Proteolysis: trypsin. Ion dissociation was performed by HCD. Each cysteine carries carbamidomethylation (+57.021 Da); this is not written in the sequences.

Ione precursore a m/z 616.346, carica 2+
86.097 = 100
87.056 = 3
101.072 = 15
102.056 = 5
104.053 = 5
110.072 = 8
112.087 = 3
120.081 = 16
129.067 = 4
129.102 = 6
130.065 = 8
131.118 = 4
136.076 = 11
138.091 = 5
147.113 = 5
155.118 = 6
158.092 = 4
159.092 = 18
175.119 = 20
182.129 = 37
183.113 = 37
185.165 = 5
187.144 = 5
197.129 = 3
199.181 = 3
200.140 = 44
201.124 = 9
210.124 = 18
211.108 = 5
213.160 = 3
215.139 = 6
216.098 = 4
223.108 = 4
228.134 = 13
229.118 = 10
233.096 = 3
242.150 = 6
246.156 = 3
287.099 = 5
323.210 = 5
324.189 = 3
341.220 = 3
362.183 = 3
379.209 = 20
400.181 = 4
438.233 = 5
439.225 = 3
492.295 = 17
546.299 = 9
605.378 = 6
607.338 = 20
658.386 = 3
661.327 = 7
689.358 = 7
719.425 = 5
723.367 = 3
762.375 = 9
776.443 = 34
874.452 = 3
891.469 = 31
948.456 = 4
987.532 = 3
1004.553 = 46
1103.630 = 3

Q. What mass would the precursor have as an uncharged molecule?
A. (m/z − 1.00728) × 2 = 1230.677 Da.

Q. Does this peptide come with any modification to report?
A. Nope.

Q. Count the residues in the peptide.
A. Peptide length = 11 residues.

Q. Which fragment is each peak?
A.
| m/z | ion |
|---|---|
| 175.119 | y1 |
| 379.209 | y3 |
| 492.295 | y4 |
| 605.378 | y5 |
| 719.425 | y6 |
| 776.443 | y7 |
| 891.469 | y8 |
| 1004.553 | y9 |
| 1103.630 | y10 |
| 228.134 | b2 |
| 341.220 | b3 |
| 158.092 | y1-NH3 |
| 362.183 | y3-NH3 |
| 987.532 | y9-NH3 |
| 210.124 | b2-H2O |
| 211.108 | b2-NH3 |
| 323.210 | b3-H2O |
| 324.189 | b3-NH3 |
| 438.233 | b4-H2O |
| 723.367 | b7-NH3 |
| 101.072 | a1 |
| 200.140 | a2 |
| 607.338 | precursor-H2O^2+ |
| 185.165 | int(VL-CO) |
| 201.124 | int(LD-CO) |
| 213.160 | int(VL) |
| 229.118 | int(LD) |
| 287.099 | int(DGN) |
| 400.181 | int(LDGN) |
| 86.097 | immonium L/I |
| 87.056 | immonium N |
| 112.087 | immonium R-NH3 |
| 120.081 | immonium F |

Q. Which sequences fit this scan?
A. QVLDGNILGFR, probability 0.99
Looks chimeric with: LQSQVTLQWTDGNTVR (3+, m/z 615.99): b2 242.150, y5 546.299, y6 661.327, y7 762.375, y8 948.456